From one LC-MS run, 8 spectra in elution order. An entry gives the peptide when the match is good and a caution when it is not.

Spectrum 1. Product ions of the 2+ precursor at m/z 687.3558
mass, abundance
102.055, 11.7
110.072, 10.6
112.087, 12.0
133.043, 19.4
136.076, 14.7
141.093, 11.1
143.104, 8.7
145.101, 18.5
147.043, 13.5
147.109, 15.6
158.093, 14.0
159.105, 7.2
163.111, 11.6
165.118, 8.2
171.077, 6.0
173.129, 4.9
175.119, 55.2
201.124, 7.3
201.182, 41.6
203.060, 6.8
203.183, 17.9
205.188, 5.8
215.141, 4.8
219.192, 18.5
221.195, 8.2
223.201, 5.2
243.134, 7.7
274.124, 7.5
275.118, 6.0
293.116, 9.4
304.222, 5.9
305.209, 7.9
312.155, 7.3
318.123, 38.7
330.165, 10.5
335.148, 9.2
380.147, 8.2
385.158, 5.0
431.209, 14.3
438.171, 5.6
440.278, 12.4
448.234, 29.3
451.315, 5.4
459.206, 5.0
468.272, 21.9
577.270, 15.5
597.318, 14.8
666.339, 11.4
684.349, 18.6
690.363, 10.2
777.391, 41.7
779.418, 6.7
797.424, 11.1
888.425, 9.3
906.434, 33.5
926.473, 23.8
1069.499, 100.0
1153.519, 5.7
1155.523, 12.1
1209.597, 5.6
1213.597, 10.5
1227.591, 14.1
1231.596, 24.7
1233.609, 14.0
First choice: (+304.21)-YESLELC(+57.02)R
Est. probability: 99%
Modified residues: an iTRAQ 8-plex tag on the N-terminus and carbamidomethylation on C7 | Chemical formula: C52[13C]7H96N15[15N]O19S | Calculated monoisotopic mass: 1372.6964 Da | Order not shown by the fragments: none
Peaks accounted for: 102.055: immonium E, 112.087: immonium R-17, 133.043: immonium C(cam), 136.076: immonium Y, 158.093: y1-17, 173.129: SL-28 internal, 175.119: y1, 201.124: SL internal, 215.141: LE-28 internal, 243.134: LE internal, 274.124: LC(+57.02) internal, 305.209: whole tag, 312.155: ESL-18 internal, 318.123: y2-17, 330.165: ESL internal, 335.148: y2, 431.209: y3-17, 440.278: a1, 448.234: y3, 459.206: ESLE internal, 468.272: b1, 577.270: y4, 597.318: b2, 666.339: b3-18, 684.349: b3, 690.363: y5, 777.391: y6, 779.418: b4-18, 797.424: b4, 888.425: y7-18, 906.434: y7, 926.473: b5

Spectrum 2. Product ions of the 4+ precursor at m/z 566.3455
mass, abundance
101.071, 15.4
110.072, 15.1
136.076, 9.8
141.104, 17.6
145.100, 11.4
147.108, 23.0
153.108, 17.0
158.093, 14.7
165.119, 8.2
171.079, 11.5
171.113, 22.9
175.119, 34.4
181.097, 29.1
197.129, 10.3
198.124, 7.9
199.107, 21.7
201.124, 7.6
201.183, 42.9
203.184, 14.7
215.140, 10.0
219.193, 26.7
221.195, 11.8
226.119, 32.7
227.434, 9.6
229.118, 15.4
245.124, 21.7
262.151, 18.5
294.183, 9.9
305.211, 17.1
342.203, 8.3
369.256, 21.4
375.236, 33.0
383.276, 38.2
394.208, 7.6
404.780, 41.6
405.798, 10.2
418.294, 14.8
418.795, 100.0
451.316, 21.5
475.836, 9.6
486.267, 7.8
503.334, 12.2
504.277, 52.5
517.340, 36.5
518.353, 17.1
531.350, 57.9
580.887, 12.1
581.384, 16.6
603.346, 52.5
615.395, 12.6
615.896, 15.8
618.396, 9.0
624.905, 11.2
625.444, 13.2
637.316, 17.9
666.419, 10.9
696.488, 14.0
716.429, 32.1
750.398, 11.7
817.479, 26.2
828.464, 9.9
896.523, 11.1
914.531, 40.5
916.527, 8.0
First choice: (+304.21)-K(+304.21)VPQVSTPTLVE(+14.02)VSR
Est. probability: 65%
Peaks accounted for: 101.071: immonium Q, 158.093: y1-17, 171.113: TP-28 internal, 175.119: y1, 181.097: TP-18 internal, 197.129: VP internal, 198.124: PQ-28 internal, 199.107: TP internal, 215.140: TL internal, 226.119: PQ internal, 245.124: y2-17, 262.151: y2, 305.211: whole tag, 342.203: VE(+14.02)V internal, 369.256: b1^2, 418.795: b2^2, 486.267: y4-18, 504.277: y4, 531.350: b4^2, 580.887: b5^2, 581.384: b5^2 M+1, 603.346: y5, 615.395: b6-18^2, 615.896: b6-18^2 M+1, 716.429: y6, 817.479: y7, 896.523: y8-18, 914.531: y8

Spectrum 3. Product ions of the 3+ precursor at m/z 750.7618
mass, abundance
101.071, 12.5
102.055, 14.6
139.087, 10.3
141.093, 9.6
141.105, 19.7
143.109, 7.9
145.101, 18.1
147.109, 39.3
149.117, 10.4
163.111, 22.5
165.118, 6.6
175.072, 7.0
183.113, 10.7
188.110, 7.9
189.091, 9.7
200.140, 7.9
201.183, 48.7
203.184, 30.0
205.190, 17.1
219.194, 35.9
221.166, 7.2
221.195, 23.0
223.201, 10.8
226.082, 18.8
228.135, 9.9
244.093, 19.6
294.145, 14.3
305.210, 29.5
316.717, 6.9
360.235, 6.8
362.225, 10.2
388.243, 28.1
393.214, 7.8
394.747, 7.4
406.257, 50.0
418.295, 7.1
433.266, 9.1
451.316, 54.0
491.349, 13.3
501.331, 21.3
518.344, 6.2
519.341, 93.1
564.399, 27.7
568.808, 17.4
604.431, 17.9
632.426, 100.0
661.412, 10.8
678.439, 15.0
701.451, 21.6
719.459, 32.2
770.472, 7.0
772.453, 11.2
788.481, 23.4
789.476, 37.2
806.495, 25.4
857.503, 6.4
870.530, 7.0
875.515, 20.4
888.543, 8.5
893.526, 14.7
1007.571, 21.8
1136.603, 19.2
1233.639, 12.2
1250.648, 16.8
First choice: not identified

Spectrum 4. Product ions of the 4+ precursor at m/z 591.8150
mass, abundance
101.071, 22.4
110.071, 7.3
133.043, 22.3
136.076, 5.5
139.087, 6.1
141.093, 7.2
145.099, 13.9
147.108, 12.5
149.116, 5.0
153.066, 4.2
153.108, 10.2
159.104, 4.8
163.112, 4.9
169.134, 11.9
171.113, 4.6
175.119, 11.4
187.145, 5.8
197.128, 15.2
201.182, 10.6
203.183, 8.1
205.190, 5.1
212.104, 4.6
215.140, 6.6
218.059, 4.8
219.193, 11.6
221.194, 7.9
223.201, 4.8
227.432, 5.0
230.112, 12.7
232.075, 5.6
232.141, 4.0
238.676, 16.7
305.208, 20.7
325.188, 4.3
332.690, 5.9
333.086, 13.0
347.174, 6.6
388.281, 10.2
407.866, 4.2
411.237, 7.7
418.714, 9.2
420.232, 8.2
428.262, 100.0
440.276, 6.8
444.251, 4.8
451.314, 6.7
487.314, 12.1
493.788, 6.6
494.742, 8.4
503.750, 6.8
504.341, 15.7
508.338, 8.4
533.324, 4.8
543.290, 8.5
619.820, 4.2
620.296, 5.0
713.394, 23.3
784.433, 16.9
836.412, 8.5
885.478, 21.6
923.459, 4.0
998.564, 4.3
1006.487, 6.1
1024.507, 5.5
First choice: K(+304.21)AC(+57.02)GDSTLTQITAGLDPVGR
Est. probability: 90%
Next best: (+304.21)-KAC(+57.02)GDSTLTQITAGLDPVGR, probability 10%
Modified residues: an iTRAQ 8-plex tag on K1 and carbamidomethylation on C3 | Chemical formula: C92[13C]7H170N29[15N]O34S | Calculated monoisotopic mass: 2363.2422 Da | Source protein: G protein subunit beta 2 (GNB2, A0A452DNL3) | Order not shown by the fragments: K1-A2, G4-D5, L8-T9, G14-L15, P17-V18
Peaks accounted for for the first candidate: 101.071: immonium Q, 133.043: immonium C(cam), 169.134: PV-28 internal, 171.113: GL internal, 175.119: y1, 187.145: TL-28 internal, 197.128: PV internal, 212.104: TQ-18 internal, 215.140: TL internal, 218.059: C(+57.02)G internal, 230.112: TQ internal, 232.075: AC(+57.02) internal, 232.141: y2, 332.690: b3^2, 333.086: C(+57.02)GD internal, 411.237: y4-17, 418.714: b5^2, 428.262: y4, 487.314: b2-17, 503.750: b7-18^2, 504.341: b2, 543.290: y5, 619.820: b9^2, 713.394: y7, 784.433: y8, 836.412: b5, 885.478: y9, 923.459: b6, 998.564: y10, 1006.487: b7-18, 1024.507: b7

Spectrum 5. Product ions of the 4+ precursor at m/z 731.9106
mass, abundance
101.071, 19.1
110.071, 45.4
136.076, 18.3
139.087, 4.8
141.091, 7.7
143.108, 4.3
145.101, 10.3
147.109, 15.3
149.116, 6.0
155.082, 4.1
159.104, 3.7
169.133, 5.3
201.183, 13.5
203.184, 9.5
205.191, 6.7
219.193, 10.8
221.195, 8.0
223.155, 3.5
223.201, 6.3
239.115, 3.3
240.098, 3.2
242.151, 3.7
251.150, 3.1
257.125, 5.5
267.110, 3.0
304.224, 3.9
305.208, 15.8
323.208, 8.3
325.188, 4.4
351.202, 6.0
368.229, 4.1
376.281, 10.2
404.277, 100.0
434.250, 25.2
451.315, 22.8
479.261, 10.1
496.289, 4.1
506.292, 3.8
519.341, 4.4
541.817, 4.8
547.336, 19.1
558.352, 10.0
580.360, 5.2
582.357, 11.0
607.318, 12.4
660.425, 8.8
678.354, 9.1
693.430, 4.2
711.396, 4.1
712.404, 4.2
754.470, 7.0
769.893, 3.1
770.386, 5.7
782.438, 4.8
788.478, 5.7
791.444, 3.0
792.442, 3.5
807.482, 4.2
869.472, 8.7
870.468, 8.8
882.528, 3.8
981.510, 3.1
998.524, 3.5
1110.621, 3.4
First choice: (+304.21)-EILQTYGYEHILTLHNLEK(+304.21) as its M+2 isotope
Est. probability: 90%
Modified residues: an iTRAQ 8-plex tag on the N-terminus and an iTRAQ 8-plex tag on K19 | Chemical formula: C120[13C]14H212N32[15N]2O38 | Calculated monoisotopic mass: 2921.6112 Da | Order not shown by the fragments: T5-H10, I11-H15
Peaks accounted for: 101.071: immonium Q, 110.071: immonium H, 136.076: immonium Y, 434.250: b1, 451.315: y1, 519.341: a2, 547.336: b2, 580.360: y2, 660.425: b3, 693.430: y3, 769.893: b10^2, 788.478: b4, 807.482: y4, 981.510: b14-17^2

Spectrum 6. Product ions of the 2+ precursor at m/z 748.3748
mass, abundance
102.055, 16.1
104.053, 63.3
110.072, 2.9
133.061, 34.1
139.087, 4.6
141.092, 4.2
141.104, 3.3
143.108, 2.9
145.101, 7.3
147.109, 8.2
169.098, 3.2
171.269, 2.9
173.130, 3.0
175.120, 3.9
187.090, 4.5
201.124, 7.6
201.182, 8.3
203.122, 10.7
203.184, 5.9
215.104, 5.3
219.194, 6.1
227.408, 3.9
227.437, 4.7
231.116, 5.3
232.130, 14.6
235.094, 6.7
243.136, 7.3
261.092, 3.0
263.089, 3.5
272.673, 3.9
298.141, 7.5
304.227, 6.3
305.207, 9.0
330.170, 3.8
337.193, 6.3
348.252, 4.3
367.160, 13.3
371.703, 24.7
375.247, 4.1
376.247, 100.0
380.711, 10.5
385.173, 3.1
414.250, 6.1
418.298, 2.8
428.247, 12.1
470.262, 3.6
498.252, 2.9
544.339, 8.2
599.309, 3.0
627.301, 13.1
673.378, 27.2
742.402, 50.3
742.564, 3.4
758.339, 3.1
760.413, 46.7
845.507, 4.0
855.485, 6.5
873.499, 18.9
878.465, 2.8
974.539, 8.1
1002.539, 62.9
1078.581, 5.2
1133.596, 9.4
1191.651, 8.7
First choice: (+304.21)-APAESLEMMVN
Est. probability: 99%
Modified residues: an iTRAQ 8-plex tag on the N-terminus | Chemical formula: C56[13C]7H106N15[15N]O21S2 | Calculated monoisotopic mass: 1494.7365 Da | Termini: one end was not made by the enzyme | Order not shown by the fragments: P2-A3
Peaks accounted for: 102.055: immonium E, 104.053: immonium M, 133.061: y1, 169.098: PA internal, 173.130: SL-28 internal, 201.124: SL internal, 203.122: MV-28 internal, 215.104: y2-17, 231.116: MV internal, 232.130: y2, 235.094: MM-28 internal, 243.136: LE internal, 261.092: EM internal, 263.089: MM internal, 298.141: PAE internal, 348.252: a1, 376.247: b1, 385.173: PAES internal, 498.252: PAESL internal, 544.339: b3, 627.301: PAESLE internal, 673.378: b4, 742.402: b5-18, 760.413: b5, 845.507: a6, 855.485: b6-18, 873.499: b6, 974.539: a7, 1002.539: b7, 1133.596: b8

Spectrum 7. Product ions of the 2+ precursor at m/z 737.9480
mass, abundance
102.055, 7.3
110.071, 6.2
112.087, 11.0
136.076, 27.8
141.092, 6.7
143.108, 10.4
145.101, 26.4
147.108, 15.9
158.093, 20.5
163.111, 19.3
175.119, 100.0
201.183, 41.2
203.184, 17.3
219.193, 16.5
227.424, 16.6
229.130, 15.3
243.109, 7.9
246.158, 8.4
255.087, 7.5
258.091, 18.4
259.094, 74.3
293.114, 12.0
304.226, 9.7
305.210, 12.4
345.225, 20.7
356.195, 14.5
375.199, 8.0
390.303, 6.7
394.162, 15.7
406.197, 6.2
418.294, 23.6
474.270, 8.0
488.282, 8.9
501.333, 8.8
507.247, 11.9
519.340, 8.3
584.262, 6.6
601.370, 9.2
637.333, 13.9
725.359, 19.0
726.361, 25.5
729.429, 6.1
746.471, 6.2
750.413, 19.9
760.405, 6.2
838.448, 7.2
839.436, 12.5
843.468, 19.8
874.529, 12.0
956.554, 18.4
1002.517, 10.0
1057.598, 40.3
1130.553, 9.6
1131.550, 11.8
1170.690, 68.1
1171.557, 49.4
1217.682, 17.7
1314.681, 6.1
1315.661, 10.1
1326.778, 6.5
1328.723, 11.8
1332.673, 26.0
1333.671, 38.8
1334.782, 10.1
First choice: (+304.21)-LTINQLLAER
Est. probability: 98%
Modified residues: an iTRAQ 8-plex tag on the N-terminus | Chemical formula: C58[13C]7H115N18[15N]O19 | Calculated monoisotopic mass: 1473.8822 Da | Termini: one end was not made by the enzyme | Order not shown by the fragments: A8-E9
Peaks accounted for: 102.055: immonium E, 112.087: immonium R-17, 158.093: y1-17, 175.119: y1, 356.195: INQ internal, 375.199: y3, 390.303: a1, 418.294: b1, 488.282: y4, 501.333: b2-18, 519.340: b2, 601.370: y5, 729.429: y6, 746.471: b4, 843.468: y7, 874.529: b5, 956.554: y8, 1057.598: y9

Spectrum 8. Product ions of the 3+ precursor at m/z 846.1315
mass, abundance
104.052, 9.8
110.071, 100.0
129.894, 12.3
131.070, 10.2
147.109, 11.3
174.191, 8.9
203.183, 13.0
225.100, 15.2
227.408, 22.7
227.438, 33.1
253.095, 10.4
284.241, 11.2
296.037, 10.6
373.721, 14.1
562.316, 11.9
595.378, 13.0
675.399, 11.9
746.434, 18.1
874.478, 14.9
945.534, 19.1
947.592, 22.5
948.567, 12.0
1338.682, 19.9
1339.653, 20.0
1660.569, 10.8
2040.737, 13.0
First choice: (+304.21)-EQLAQAMFDHIPVGVGSK(+304.21) as its M+1 isotope
Est. probability: 90%
Modified residues: an iTRAQ 8-plex tag on the N-terminus and an iTRAQ 8-plex tag on K18 | Chemical formula: C99[13C]14H183N29[15N]2O32S | Calculated monoisotopic mass: 2534.3777 Da | Source protein: RNA-splicing ligase RtcB homolog (RTCB, A0A452GA81) | Order not shown by the fragments: E1-Q2, M7-D9, H10-I11, P12-V15, G16-K18
Peaks accounted for: 104.052: immonium M, 110.071: immonium H, 225.100: DH-28 internal, 253.095: DH internal, 562.316: b2, 595.378: y3, 675.399: b3, 746.434: b4, 874.478: b5, 945.534: b6, 947.592: y7, 1338.682: b9

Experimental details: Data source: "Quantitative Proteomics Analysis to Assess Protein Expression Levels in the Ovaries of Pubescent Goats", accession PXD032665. The biological source of the sample is Capra hircus. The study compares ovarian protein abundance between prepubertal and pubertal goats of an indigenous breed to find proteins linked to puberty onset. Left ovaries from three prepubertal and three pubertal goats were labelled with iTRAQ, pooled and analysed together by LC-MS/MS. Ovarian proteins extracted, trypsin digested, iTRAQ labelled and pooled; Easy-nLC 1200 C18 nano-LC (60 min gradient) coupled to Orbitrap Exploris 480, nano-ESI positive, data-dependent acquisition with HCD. The proteins were cleaved with trypsin.